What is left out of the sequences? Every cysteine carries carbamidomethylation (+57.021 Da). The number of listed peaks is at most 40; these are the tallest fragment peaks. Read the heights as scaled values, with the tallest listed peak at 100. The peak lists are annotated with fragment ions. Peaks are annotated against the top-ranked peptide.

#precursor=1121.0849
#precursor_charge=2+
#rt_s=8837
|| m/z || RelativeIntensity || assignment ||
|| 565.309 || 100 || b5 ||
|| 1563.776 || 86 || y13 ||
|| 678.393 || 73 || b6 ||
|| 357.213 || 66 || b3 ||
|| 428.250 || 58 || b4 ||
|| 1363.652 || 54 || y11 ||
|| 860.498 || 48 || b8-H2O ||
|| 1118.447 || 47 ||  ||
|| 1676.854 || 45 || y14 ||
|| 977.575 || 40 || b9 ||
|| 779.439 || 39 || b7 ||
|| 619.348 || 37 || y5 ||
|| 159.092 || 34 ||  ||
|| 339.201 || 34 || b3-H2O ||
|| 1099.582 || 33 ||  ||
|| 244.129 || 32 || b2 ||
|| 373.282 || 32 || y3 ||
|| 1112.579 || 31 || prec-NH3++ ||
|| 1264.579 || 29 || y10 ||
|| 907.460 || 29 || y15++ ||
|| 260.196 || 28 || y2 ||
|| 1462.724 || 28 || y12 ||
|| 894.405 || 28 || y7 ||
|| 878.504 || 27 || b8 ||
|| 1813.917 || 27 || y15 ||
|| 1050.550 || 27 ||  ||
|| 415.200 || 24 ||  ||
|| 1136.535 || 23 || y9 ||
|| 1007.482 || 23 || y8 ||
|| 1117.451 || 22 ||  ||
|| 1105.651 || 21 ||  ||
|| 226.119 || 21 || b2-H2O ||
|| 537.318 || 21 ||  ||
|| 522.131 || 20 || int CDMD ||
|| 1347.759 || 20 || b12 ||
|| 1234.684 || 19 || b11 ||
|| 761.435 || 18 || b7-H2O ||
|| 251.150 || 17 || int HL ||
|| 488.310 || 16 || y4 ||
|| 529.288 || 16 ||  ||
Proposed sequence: (+43.01)-VTLAHLTVVQELCDMDLLK (90%)
Modified residues: carbamylation on the N-terminus; Elemental formula: C97H165N25O31S2; Share of listed intensity explained: 82%; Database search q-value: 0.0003; Protein's organism: Nematostella vectensis; Neutral mass: 2240.155 Da; Order not shown by the fragments: V1-T2, C13-D14, L18-K19

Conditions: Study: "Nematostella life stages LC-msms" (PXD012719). The sample material stems from Nematostella vectensis. Cleavage enzyme: trypsin. Instrument: Q Exactive, HCD.